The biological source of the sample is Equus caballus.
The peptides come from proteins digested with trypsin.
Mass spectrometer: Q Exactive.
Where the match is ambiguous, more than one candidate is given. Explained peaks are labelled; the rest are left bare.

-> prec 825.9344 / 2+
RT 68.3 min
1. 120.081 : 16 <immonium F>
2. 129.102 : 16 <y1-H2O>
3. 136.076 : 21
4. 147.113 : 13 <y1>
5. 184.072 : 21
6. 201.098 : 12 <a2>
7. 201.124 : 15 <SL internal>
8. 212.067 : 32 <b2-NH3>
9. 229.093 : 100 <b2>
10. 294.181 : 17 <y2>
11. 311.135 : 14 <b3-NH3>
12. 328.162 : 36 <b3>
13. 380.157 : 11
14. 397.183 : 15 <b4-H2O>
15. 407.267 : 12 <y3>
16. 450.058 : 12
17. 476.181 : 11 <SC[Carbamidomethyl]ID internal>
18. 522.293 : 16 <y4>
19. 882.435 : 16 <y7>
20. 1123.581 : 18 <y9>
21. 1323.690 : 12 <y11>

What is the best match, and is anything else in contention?
1) NNVSLLQSC[Carbamidomethyl]IDLFK | 99%

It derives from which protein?
Sorting nexin (SNX5, A0A3Q2GXN3), residues 430 to 443.

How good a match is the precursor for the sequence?
Compared with the calculated m/z (825.9296), the error amounts to +5.8 ppm.

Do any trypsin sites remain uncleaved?
None were missed.

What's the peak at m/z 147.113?
The peak at m/z 147.113 is y1: the last residue (K), charge 1+.